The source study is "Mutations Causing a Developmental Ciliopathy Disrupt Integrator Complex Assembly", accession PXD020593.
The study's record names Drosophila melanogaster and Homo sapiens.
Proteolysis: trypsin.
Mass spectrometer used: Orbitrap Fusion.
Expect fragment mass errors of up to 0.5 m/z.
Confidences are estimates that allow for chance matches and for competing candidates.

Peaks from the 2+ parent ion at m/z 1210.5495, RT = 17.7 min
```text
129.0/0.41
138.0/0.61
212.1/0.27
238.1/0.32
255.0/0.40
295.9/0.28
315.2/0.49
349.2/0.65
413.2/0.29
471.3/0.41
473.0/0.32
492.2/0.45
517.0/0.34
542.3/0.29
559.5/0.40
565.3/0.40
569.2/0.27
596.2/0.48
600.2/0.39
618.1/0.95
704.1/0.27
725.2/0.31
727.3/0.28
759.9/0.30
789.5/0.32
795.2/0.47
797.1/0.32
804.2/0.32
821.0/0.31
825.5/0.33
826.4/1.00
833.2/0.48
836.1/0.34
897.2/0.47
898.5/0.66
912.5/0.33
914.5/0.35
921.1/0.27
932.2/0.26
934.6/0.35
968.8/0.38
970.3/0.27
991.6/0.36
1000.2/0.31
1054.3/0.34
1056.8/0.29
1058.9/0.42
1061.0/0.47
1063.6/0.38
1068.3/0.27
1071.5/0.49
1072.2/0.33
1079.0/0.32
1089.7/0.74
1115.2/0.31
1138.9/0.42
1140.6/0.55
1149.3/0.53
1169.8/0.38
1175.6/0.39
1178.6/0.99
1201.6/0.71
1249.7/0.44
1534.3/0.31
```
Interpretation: KADTTTPTANAFESPYTQM[Oxidation]DSK, probability 90%
Chemical formula: C102H158N26O40S | Calculated mass: 2419.0849 Da | Precursor error: -0.2 ppm | Share of listed intensity explained: 9% | Bonds covered: 4 of 21 | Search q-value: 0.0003 | Protein: Homeotic protein female sterile (fs(1)h, P13709) | Protein positions: 401-422 | Neutral mass: 2419.084 Da
Annotated peaks: 315.2 = b3 | 349.2 = y3 | 618.1 = b6 | 725.2 = y6